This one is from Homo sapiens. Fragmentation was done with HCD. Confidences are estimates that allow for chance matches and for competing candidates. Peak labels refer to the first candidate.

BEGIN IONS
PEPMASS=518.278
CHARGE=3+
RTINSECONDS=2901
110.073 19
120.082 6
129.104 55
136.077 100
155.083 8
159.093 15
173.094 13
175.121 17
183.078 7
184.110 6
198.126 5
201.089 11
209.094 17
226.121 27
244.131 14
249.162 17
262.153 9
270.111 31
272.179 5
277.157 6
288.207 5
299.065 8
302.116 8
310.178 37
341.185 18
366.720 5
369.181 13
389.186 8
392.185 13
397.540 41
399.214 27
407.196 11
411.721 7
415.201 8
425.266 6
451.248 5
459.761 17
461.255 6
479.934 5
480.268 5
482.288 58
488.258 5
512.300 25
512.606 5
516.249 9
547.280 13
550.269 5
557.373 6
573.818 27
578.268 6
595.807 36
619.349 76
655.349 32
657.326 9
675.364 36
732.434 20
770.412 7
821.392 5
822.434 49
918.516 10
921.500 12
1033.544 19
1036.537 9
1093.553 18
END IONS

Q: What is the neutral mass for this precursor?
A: That works out to 1551.812 Da: (m/z − 1.00728) × 3.

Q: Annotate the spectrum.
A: 175.121: y1, 288.207: y2, 425.266: y3, 482.288: y4, 619.349: y5, 310.178: y5++, 732.434: y6, 366.720: y6++, 918.516: y7, 459.761: y7++, 1033.544: y8, 573.818: y9++, 655.349: y10++, 451.248: y7-NH3++, 512.606: p-NH3+++, 249.162: internal YL-CO, 277.157: internal YL, 302.116: internal DW, 392.185: internal YLD, 415.201: internal LDW, 578.268: internal YLDW, 110.073: imm. H, 136.077: imm. Y, 159.093: imm. W

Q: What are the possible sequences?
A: SRYLDWIHGHIR (confidence 90%)

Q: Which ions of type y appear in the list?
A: y1, y2, y3, y4, y5, y6, y7, y8, y9 and y10.

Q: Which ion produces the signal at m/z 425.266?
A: The signal at m/z 425.266 is annotated y3: the last 3 residues (HIR), charge 1+.